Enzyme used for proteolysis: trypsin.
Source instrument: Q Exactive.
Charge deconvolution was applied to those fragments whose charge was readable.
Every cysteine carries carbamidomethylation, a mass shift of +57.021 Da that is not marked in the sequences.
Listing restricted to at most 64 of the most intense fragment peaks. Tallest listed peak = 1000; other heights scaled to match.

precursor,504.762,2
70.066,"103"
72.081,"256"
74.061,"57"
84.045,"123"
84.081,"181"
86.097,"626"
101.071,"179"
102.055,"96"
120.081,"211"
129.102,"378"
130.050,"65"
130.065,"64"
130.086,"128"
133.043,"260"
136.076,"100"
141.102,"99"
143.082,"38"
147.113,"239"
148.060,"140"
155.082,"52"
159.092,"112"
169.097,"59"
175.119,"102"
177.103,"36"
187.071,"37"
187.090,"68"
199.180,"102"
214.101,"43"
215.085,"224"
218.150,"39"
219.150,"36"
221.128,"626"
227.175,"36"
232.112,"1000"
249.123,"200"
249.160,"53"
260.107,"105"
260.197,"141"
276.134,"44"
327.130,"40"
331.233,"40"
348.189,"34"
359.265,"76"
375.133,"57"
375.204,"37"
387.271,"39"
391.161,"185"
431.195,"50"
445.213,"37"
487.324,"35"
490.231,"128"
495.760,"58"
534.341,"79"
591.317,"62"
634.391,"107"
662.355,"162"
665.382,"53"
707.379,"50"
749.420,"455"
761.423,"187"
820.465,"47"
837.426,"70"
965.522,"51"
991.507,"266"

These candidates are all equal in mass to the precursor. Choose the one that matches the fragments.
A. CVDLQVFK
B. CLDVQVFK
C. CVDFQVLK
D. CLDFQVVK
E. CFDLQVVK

C, namely CVDFQVLK.

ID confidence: 0.99
Peak annotations: 72.081 -> immonium V; 84.045 -> immonium Q-NH3; 84.081 -> immonium K-NH3; 86.097 -> immonium L/I; 101.071 -> immonium Q; 120.081 -> immonium F; 129.102 -> y1-H2O; 130.086 -> y1-NH3; 133.043 -> a1; 147.113 -> y1; 232.112 -> a2; 260.107 -> b2; 260.197 -> y2; 276.134 -> int. FQ; 359.265 -> y3; 375.133 -> b3; 375.204 -> int. FQV; 391.161 -> int. DFQ; 487.324 -> y4; 490.231 -> int. VDFQ; 495.760 -> prec-H2O++; 634.391 -> y5; 749.420 -> y6